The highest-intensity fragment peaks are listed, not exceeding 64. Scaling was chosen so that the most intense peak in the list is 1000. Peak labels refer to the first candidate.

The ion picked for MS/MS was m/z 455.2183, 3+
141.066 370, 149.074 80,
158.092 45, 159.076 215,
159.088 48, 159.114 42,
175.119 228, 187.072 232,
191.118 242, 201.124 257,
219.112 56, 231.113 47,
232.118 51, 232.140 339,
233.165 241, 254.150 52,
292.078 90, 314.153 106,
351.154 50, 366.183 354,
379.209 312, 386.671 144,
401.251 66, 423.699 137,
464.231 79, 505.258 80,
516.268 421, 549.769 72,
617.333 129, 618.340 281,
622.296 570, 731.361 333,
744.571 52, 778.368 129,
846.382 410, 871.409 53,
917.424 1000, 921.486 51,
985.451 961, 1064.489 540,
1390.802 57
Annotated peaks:
175.119	y1
232.140	y2
379.209	y3
516.268	y4
731.361	y6
366.183	y6++
846.382	y7
423.699	y7++
917.424	y8
1064.489	y9
187.072	b2
158.092	y1-NH3
314.153	y5-NH3++
159.076	a2
191.118	int. FA-CO
219.112	int. FA
Peptide candidates: {"ADIFADSQHFGR": 0.99}
Theoretical neutral mass: 1362.6317 Da | Bonds covered: 9 of 11 | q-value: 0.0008 | Source protein: Probable methylcrotonoyl-CoA carboxylase beta chain, mitochondrial (mccc-2, P34385) | Taxon: Caenorhabditis elegans | Neutral mass: 1362.633 Da | Cleavage: one end was not made by the enzyme | Residues the ladder does not order: A1-D2, S7-Q8

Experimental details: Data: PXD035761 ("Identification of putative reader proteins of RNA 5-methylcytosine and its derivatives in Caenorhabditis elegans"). Sample: Caenorhabditis elegans. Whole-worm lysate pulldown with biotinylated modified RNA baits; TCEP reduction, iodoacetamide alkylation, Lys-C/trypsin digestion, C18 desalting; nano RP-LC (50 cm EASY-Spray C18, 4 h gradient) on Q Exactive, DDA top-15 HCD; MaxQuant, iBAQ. Conditions of this sample: material: whole worm lysate, RNA bait pulldown; time: gravid adult; medium: NGM plates with E. coli HB101. The peptides result from digestion with trypsin. Recorded on Q Exactive. Note that fragments of known charge are reported as if singly charged.